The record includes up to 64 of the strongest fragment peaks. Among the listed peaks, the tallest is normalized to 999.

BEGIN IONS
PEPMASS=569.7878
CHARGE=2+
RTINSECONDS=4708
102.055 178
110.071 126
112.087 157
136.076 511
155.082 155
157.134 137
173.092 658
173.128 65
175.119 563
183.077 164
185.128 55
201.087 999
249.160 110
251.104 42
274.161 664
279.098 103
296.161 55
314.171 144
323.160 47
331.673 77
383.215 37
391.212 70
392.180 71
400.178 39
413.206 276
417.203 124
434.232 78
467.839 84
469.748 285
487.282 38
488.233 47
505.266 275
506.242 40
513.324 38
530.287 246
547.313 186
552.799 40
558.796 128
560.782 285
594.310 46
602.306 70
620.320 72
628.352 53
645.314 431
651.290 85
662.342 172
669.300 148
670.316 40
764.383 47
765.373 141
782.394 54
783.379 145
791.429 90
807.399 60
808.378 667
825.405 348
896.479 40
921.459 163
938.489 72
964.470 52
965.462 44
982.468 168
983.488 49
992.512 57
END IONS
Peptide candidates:
#1 EAIYDICRR (confidence 99%)
Theoretical neutral mass: 1137.5601 Da
Mass error: +0.9 ppm
Matched intensity: 78%
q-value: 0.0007
Measured neutral mass: 1137.561 Da
Order not shown by the fragments: C7-R8
Peak identities: 175.119 y1; 434.232 y3; 547.313 y4; 274.161 y4++; 662.342 y5; 331.673 y5++; 825.405 y6; 413.206 y6++; 938.489 y7; 469.748 y7++; 505.266 y8++; 201.087 b2; 314.171 b3; 417.203 y3-NH3; 530.287 y4-NH3; 645.314 y5-NH3; 323.160 y5-NH3++; 807.399 y6-H2O; 808.378 y6-NH3; 921.459 y7-NH3; 183.077 b2-H2O; 296.161 b3-H2O; 102.055 a1; 173.092 a2; 560.782 p-H2O++; 157.134 internal-AI-CO; 185.128 internal-AI; 251.104 internal-YD-CO; 279.098 internal-YD; 392.180 internal-IYD; 488.233 internal-DICR; 112.087 immonium R-NH3; 136.076 immonium Y

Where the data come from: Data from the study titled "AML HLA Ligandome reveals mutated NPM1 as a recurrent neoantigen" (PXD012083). The sample analysed here came from Homo sapiens. Recorded for this sample: material: peripheral blood mononuclear cells; clinical group: acute myeloid leukemia; extract: HLA-bound peptides (immunoprecipitation). The samples were not digested with a protease. Fragmentation by HCD.